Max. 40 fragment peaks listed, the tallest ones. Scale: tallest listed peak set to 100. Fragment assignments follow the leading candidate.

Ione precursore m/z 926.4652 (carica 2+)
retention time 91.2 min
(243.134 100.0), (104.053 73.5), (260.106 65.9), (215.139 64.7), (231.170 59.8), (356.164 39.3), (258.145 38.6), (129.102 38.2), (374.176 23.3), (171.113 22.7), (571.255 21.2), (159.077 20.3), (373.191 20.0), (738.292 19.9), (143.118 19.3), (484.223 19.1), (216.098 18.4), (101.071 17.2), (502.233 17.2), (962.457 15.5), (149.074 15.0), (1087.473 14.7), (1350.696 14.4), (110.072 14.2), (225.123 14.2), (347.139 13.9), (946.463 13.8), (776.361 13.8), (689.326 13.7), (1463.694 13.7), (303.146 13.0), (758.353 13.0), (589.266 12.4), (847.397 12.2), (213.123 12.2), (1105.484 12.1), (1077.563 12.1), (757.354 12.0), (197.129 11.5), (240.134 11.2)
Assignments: {"231.170": "y2", "1077.563": "y10", "1350.696": "y13", "243.134": "b2", "374.176": "b3", "502.233": "b4", "589.266": "b5", "1105.484": "b10", "1463.694": "b13", "225.123": "b2-H2O", "356.164": "b3-H2O", "484.223": "b4-H2O", "571.255": "b5-H2O", "757.354": "b7-H2O", "1087.473": "b10-H2O", "215.139": "a2", "143.118": "internal AV-CO", "159.077": "internal SA", "171.113": "internal AV", "216.098": "internal QS", "240.134": "internal VSA-H2O", "258.145": "internal VSA", "260.106": "internal MQ", "347.139": "internal MQS", "373.191": "internal LMQ", "101.071": "imm. Q", "104.053": "imm. M"}
Matches:
#1 ELMQSSVDNTKMVSAVL - 0.99
Formula: C77H134N20O28S2; Theoretical neutral mass: 1850.9118 Da; Error: +2.2 ppm; Explained intensity: 79%; Backbone bonds with an ion: 8 of 16; Protein: DNA-dependent protein kinase catalytic subunit (PRKDC, P78527); Location: 1581-1597; Residues whose order the peaks leave open: E1-L2, S6-V7, D8-T10, K11-V13, S14-A15, V16-L17

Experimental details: The sample material stems from Homo sapiens. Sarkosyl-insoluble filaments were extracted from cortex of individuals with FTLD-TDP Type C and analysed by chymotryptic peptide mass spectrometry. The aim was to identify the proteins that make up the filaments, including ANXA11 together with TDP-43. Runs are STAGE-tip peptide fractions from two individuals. Experimental condition: material: prefrontal cortex, sarkosyl-insoluble filament extract; clinical group: FTLD-TDP type C; extract: sarkosyl-insoluble, chymotrypsin digest; fraction: 3. The protease used was chymotrypsin. The spectra come from Q Exactive Plus, and fragmentation was by HCD.